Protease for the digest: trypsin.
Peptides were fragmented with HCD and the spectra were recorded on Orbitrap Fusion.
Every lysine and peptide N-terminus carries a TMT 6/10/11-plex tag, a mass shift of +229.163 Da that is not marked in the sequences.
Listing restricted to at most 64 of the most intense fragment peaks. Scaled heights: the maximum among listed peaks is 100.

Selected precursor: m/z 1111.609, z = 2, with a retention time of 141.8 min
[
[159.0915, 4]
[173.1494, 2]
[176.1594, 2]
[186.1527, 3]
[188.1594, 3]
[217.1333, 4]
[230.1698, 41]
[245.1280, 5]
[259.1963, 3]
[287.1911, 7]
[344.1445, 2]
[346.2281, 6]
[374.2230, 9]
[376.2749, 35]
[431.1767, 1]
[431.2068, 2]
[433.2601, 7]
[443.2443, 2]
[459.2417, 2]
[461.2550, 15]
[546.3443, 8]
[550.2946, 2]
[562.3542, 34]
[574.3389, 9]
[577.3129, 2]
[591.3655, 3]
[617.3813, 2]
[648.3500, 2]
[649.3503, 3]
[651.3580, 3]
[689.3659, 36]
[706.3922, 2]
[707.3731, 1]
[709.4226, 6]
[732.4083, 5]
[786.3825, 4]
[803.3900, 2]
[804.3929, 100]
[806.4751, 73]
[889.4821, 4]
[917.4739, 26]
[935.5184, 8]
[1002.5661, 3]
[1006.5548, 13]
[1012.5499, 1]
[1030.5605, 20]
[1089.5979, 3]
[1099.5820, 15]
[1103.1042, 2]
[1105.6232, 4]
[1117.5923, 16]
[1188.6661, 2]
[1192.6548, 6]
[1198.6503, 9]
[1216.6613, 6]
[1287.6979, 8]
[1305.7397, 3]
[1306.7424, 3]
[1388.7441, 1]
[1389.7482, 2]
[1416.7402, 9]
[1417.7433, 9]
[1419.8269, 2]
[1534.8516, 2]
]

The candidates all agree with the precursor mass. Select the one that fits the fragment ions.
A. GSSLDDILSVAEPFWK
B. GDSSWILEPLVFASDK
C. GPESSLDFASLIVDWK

A, GSSLDDILSVAEPFWK. The matched b and y ions number 21 for A, 3 for B and 3 for C.

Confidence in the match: high
Explained peaks: 804.39 = b6; 806.48 = y4; 230.17 = whole tag; 689.37 = b5; 376.27 = y1; 562.35 = y2; 917.47 = b7; 1030.56 = b8; 1117.59 = b9; 461.26 = b3; 1099.58 = b9-H2O; 1006.55 = y6; 574.34 = b4; 1417.74 = b12 13C; 1416.74 = b12; 374.22 = b2; 1198.65 = b10-H2O; 1287.70 = b11; 546.34 = a4; 935.52 = y5; 287.19 = b1; 433.26 = a3; 1192.65 = y8; 709.42 = y3; 1216.66 = b10; 346.23 = a2; 245.13 = internal-PF; 786.38 = b6-H2O; 159.09 = immonium W; 217.13 = internal-PF-CO; 1105.62 = y7; 889.48 = a7; 1306.74 = y9 13C; 1002.57 = a8; 1305.74 = y9; 1089.60 = a9; 259.20 = a1; 1103.10 = precursor-NH3++; 1188.67 = a10; 431.21 = internal-PFW; 344.14 = internal-LDD; 443.24 = b3-H2O; 1389.75 = a12 13C; 431.18 = internal-SLDD; 1012.55 = b8-H2O; 1388.74 = a12